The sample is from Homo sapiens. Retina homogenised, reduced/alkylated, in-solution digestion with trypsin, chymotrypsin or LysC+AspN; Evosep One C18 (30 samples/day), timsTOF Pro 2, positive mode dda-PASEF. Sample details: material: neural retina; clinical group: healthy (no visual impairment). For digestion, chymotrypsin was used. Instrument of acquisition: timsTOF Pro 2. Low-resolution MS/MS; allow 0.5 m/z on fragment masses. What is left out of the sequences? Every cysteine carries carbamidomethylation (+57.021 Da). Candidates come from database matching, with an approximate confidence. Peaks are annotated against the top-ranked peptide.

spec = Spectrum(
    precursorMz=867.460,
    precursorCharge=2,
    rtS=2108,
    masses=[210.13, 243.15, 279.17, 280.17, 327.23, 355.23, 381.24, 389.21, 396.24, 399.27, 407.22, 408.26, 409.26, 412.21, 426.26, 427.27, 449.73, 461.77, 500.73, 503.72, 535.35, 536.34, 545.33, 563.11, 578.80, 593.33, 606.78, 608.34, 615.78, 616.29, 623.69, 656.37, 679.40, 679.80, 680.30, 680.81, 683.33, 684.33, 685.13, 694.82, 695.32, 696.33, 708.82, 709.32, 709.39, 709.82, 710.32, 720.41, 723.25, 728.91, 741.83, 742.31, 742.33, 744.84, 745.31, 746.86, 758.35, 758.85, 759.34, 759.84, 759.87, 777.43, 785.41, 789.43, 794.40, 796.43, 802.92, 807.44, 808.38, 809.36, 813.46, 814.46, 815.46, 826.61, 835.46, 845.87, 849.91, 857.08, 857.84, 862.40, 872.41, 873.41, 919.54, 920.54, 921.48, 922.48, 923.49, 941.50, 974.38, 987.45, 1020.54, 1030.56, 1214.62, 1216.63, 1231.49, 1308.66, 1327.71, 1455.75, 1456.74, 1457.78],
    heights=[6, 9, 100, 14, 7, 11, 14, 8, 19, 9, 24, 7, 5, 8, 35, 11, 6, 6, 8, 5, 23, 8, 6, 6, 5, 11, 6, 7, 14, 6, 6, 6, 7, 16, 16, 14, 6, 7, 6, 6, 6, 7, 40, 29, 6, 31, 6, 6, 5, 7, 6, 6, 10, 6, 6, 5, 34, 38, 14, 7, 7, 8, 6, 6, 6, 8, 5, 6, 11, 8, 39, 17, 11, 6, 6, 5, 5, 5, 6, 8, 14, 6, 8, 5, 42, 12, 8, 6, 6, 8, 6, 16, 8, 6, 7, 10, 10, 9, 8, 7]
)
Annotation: 279.17 y2, 327.23 a4, 355.23 b4, 389.21 y3-H2O, 407.22 y3, 426.26 b5, 427.27 b5 13C, 679.40 b8, 796.43 y7-NH3, 813.46 y7, 814.46 y7 13C, 921.48 b10, 922.48 b10 13C, 941.50 y8, 1214.62 b13, 1308.66 y12, 1327.71 b14, 1455.75 b15, 1456.74 b15 13C
Rank 1: GSPLAPVGNQPPVLQPY 0.99
Modified residues: none; Molecular formula: C80H124N20O23; Monoisotopic mass: 1732.9148 Da; Explained intensity: 32%; Bond coverage: 8 of 16; Organism: Homo sapiens